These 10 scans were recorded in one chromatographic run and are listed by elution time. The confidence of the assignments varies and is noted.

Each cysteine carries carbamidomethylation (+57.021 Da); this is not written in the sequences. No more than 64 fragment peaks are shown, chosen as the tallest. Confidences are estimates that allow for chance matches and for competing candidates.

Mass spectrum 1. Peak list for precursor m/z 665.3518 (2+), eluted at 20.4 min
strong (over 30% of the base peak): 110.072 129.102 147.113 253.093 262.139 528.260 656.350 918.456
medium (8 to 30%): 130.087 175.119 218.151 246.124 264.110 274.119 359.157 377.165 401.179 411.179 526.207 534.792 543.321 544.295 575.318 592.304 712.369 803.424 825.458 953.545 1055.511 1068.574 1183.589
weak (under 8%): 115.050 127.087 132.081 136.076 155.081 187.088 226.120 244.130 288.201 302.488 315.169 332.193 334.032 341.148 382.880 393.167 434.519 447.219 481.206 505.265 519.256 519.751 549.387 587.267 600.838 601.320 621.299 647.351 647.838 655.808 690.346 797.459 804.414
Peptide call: EDRPITIKDDK
Chance of being right: 99%
Other candidates: none found
Precursor mass error: -3.4 ppm
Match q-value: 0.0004
Protein match: Vacuolar protein sorting-associated protein 28 homolog (VPS28, Q9UK41)
Precursor neutral mass: 1328.689 Da
Fragment annotation: 129.10 (y1-H2O) | 130.09 (y1-NH3) | 147.11 (y1) | 244.13 (y2-H2O) | 262.14 (y2) | 359.16 (y3-H2O) | 377.17 (y3) | 401.18 (b3) | 481.21 (b4-NH3) | 505.27 (y4) | 534.79 (b9(2+)) | 543.32 (y9(2+)) | 592.30 (b10(2+)) | 600.84 (y10(2+)) | 601.32 (y5-NH3) | 656.35 (precursor-H2O(2+)) | 712.37 (b6) | 797.46 (a7) | 825.46 (b7) | 953.55 (b8) | 1068.57 (b9) | 1183.59 (b10)
Probably mixed in: SWHDIDKDNAK/2 at m/z 664.81, with 218.15 (y2) | 274.12 (b2) | 332.19 (y3) | 411.18 (b3) | 447.22 (y4) | 526.21 (b4) | 575.32 (y5) | 690.35 (y6) | 803.42 (y7) | 918.46 (y8) | 1055.51 (y9)

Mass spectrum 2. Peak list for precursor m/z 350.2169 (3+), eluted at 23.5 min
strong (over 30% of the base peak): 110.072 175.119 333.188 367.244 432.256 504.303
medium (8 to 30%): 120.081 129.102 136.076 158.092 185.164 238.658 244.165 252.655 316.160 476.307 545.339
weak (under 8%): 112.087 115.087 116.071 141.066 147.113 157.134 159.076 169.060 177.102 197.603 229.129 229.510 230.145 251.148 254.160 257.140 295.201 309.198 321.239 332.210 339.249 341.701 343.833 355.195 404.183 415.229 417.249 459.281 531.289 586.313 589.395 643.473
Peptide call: RPLHLVSAR
Chance of being right: 99%
Other candidates: none found
Precursor mass error: -1.2 ppm
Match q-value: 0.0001
Protein match: Isoform 2 of F-box only protein 44 (FBXO44, Q9H4M3-2)
Precursor neutral mass: 1047.629 Da
Fragment annotation: 110.07 (imm(H)) | 112.09 (imm(R-NH3)) | 141.07 (internal SA-H2O) | 158.09 (y1-NH3) | 159.08 (internal SA) | 175.12 (y1) | 229.13 (y2-NH3) | 251.15 (internal LH) | 252.66 (b4(2+)) | 254.16 (b2) | 309.20 (b5(2+)) | 316.16 (y3-NH3) | 333.19 (y3) | 339.25 (a3) | 341.70 (y6(2+)) | 367.24 (b3) | 415.23 (y4-NH3) | 432.26 (y4) | 476.31 (a4) | 504.30 (b4) | 545.34 (y5)

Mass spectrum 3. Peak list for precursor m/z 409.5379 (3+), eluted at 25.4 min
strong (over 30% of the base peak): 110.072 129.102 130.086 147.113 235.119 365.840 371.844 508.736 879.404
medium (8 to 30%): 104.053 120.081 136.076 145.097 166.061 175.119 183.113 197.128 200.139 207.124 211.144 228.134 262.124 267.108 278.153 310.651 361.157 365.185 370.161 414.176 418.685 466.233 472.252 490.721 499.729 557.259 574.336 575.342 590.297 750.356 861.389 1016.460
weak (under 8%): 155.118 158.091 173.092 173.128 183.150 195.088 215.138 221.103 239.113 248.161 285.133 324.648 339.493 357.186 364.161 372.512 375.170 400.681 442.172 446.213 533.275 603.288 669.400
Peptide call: IPHEFHTSMK
Chance of being right: 99%
Other candidates: none found
Precursor mass error: +0.4 ppm
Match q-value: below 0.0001
Protein match: Synemin (SYNM, O15061)
Precursor neutral mass: 1225.592 Da
Fragment annotation: 104.05 (imm(M)) | 110.07 (imm(H)) | 120.08 (imm(F)) | 129.10 (y1-H2O) | 130.09 (y1-NH3) | 147.11 (y1) | 183.15 (a2) | 207.12 (internal PH-CO) | 211.14 (b2) | 221.10 (internal HT-H2O) | 235.12 (internal PH) | 239.11 (internal HT) | 267.11 (internal HE) | 278.15 (y2) | 285.13 (internal FH) | 339.49 (y8(3+)) | 364.16 (internal PHE) | 365.19 (y3) | 371.84 (y9(3+)) | 414.18 (internal HEF) | 466.23 (y4) | 499.73 (y8-H2O(2+)) | 508.74 (y8(2+)) | 557.26 (y9(2+)) | 603.29 (y5) | 750.36 (y6) | 861.39 (y7-H2O) | 879.40 (y7) | 1016.46 (y8)

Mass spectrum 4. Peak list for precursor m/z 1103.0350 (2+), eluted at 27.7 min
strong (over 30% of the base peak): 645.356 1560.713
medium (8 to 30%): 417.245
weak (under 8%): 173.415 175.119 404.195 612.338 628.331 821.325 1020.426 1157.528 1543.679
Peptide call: KCMAVYQTYVNAMNDKIR
Chance of being right: 60%
Other candidates: none found
Precursor neutral mass: 2204.055 Da
Fragment annotation: 175.12 (y1) | 628.33 (y5-NH3) | 645.36 (y5) | 1543.68 (b13-NH3) | 1560.71 (b13)

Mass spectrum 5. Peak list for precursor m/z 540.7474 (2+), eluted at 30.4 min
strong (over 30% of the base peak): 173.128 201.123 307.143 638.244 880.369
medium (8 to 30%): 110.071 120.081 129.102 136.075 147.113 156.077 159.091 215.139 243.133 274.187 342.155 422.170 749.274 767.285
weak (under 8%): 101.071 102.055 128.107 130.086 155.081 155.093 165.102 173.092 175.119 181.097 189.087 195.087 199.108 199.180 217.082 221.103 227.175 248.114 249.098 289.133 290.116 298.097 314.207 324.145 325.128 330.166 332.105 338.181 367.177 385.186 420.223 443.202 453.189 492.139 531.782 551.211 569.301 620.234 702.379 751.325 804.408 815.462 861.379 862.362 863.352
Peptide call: SLLESEDCK
Chance of being right: 99%
Other candidates: none found
Precursor mass error: -0.2 ppm
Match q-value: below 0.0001
Precursor neutral mass: 1079.480 Da
Fragment annotation: 102.06 (imm(E)) | 129.10 (y1-H2O) | 130.09 (y1-NH3) | 147.11 (y1) | 173.13 (a2) | 189.09 (internal ES-CO) | 199.18 (internal LL-CO) | 201.12 (b2) | 215.14 (internal LE-CO) | 217.08 (internal ES) | 227.18 (internal LL) | 243.13 (internal LE) | 289.13 (y2-H2O) | 290.12 (y2-NH3) | 307.14 (y2) | 314.21 (b3) | 330.17 (internal LES) | 332.11 (internal SED) | 422.17 (y3) | 492.14 (internal SEDC) | 551.21 (y4) | 620.23 (y5-H2O) | 638.24 (y5) | 749.27 (y6-H2O) | 767.29 (y6) | 862.36 (y7-H2O) | 863.35 (y7-NH3) | 880.37 (y7)

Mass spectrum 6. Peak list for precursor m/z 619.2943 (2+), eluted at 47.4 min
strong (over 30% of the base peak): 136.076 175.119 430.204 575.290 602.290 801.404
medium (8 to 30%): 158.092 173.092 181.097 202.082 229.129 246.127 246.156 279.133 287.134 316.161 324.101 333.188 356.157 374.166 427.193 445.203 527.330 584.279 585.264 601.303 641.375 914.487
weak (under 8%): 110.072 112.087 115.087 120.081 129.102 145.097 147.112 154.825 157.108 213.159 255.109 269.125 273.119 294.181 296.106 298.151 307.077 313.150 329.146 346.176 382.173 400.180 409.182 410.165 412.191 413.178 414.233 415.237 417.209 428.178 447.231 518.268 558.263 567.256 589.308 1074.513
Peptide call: YCICNPGVVR
Chance of being right: 99%
Other candidates: none found
Precursor mass error: -0.2 ppm
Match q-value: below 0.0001
Protein match: IQ motif and SEC7 domain-containing protein 1 (IQSEC1, Q6DN90)
Precursor neutral mass: 1236.574 Da
Fragment annotation: 112.09 (imm(R-NH3)) | 136.08 (imm(Y)) | 157.11 (y1-H2O) | 158.09 (y1-NH3) | 175.12 (y1) | 269.13 (internal NPG) | 296.11 (a2) | 324.10 (b2) | 527.33 (y5) | 641.38 (y6) | 801.40 (y7) | 914.49 (y8) | 1074.51 (y9)

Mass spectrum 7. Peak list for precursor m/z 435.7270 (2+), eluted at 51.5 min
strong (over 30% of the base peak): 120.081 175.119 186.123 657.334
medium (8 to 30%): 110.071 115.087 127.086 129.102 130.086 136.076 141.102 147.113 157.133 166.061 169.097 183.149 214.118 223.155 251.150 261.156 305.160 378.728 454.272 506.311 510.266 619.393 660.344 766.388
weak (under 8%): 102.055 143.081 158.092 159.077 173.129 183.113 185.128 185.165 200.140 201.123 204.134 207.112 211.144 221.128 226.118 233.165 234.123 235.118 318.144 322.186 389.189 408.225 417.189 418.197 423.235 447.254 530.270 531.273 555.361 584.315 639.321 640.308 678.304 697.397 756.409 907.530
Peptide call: NVFSTFR
Chance of being right: 99%
Other candidates: none found
Precursor mass error: -0.1 ppm
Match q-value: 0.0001
Protein match: Atlastin-3 (ATL3, Q6DD88)
Precursor neutral mass: 869.439 Da
Fragment annotation: 120.08 (imm(F)) | 158.09 (y1-NH3) | 175.12 (y1) | 186.12 (a2) | 214.12 (b2) | 305.16 (y2-NH3) | 322.19 (y2) | 423.24 (y3) | 510.27 (y4) | 639.32 (y5-H2O) | 640.31 (y5-NH3) | 657.33 (y5) | 756.41 (y6)
Probably mixed in: AAIAAPILHVNSK/3 at m/z 435.59, with 143.08 (b2) | 147.11 (y1) | 447.25 (y4) | 584.32 (y5) | 697.40 (y6) | 907.53 (y8)

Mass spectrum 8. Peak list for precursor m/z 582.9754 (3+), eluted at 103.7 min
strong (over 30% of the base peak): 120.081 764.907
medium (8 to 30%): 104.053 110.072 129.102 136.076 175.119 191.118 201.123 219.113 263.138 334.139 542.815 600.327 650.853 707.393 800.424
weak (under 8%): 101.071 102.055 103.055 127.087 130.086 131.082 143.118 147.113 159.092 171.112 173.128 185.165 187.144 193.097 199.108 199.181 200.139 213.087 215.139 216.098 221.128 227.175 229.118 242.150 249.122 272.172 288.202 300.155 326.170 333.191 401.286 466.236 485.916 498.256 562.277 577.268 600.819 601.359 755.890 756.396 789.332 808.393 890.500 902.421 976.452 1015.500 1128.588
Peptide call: FADLTDAAARNAELLR
Chance of being right: 99%
Other candidates: none found
Precursor mass error: -1.0 ppm
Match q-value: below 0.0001
Protein match: Glial fibrillary acidic protein (GFAP, P14136)
Precursor neutral mass: 1745.904 Da
Fragment annotation: 102.06 (imm(E)) | 120.08 (imm(F)) | 175.12 (y1) | 187.14 (internal LT-CO) | 191.12 (a2) | 199.18 (internal LL-CO) | 201.12 (internal DL-CO) | 215.14 (internal LT) | 219.11 (b2) | 227.18 (internal LL) | 229.12 (internal DL) | 288.20 (y2) | 300.16 (internal ADL) | 334.14 (b3) | 401.29 (y3) | 542.82 (y10(2+)) | 600.33 (y11(2+)) | 650.85 (y12(2+)) | 707.39 (y13(2+)) | 756.40 (y14-NH3(2+)) | 764.91 (y14(2+)) | 800.42 (y15(2+))

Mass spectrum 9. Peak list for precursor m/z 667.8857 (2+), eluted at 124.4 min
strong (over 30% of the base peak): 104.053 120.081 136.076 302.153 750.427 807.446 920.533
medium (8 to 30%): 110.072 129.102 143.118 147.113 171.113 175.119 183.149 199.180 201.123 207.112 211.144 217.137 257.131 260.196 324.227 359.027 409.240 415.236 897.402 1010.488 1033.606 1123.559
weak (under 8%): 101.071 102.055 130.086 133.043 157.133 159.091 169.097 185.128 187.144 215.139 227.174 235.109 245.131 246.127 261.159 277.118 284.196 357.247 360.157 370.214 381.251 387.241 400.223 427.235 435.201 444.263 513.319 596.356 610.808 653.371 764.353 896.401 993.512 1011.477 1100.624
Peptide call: GLMLLGPGPVAGPR
Chance of being right: 99%
Other candidates: none found
Precursor mass error: +2.1 ppm
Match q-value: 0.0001
Protein match: Protein CASC2, isoforms 1/2 (CASC2, Q8IU53)
Precursor neutral mass: 1333.757 Da
Fragment annotation: 104.05 (imm(M)) | 143.12 (a2) | 171.11 (b2) | 175.12 (y1) | 284.20 (internal LLG) | 302.15 (b3) | 381.25 (internal LLGP) | 387.24 (a4) | 415.24 (b4) | 596.36 (y6) | 653.37 (y7) | 750.43 (y8) | 807.45 (y9) | 920.53 (y10) | 1033.61 (y11)

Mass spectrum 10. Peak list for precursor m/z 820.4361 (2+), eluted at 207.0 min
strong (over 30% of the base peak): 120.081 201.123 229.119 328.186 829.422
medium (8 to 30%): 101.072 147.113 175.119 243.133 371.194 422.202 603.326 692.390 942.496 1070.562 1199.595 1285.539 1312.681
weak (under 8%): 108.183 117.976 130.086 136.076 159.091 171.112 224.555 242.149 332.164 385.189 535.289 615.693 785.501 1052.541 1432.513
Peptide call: DLVLEQIPEIWER
Chance of being right: 99%
Other candidates: none found
Precursor mass error: -2.5 ppm
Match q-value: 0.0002
Protein match: Zinc finger MYND domain-containing protein 10 (ZMYND10, O75800)
Precursor neutral mass: 1638.858 Da
Fragment annotation: 101.07 (imm(Q)) | 159.09 (imm(W)) | 175.12 (y1) | 201.12 (a2) | 229.12 (b2) | 242.15 (internal QI) | 243.13 (internal LE) | 328.19 (b3) | 371.19 (internal LEQ) | 603.33 (y4) | 829.42 (y6) | 942.50 (y7) | 1052.54 (y8-H2O) | 1070.56 (y8) | 1199.60 (y9) | 1312.68 (y10)

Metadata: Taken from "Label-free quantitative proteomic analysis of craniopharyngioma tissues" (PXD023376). The sample was prepared from Homo sapiens. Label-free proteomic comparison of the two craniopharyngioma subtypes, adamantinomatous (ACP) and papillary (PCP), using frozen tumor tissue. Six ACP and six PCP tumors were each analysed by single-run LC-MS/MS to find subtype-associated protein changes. Sample conditions: material: tumor tissue; clinical group: adamantinomatous craniopharyngioma. The proteins were cleaved with trypsin. Fragmentation by HCD; spectra measured on Q Exactive Plus.